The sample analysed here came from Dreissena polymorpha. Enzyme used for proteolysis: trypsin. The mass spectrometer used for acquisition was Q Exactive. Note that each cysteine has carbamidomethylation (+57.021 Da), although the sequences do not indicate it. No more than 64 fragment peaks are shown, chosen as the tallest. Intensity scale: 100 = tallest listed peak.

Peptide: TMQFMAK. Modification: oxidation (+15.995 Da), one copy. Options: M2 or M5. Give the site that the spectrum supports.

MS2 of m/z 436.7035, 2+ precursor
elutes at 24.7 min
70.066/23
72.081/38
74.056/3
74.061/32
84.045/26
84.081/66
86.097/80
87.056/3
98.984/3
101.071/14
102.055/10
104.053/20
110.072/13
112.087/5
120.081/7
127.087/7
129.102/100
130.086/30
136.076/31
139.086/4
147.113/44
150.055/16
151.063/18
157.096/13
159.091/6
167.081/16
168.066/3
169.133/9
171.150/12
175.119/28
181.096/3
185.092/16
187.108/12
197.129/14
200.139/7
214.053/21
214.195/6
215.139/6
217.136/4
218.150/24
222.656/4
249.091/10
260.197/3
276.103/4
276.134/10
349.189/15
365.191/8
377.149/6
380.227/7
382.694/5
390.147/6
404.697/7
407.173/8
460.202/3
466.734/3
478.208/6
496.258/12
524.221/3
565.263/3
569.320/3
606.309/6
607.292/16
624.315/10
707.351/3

The assignment to M2 agrees with b2 at 249.091, y3 at 349.189 and y4 at 496.258, while the assignment to M5 does not. The modification resides on M2; written in full, TM[+15.9949]QFMAK.

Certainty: 99%
Labelled peaks:
74.061 → a1
84.045 → immonium Q-17
84.081 → immonium K-17
101.071 → immonium Q
104.053 → immonium M
120.081 → immonium F
129.102 → y1-18
130.086 → y1-17
147.113 → y1
185.092 → b2-64
200.139 → y2-18
218.150 → y2
249.091 → b2
349.189 → y3
377.149 → b3
407.173 → int. QFM
478.208 → int. QFMA
496.258 → y4
524.221 → b4
607.292 → y5-17
624.315 → y5
707.351 → y6-64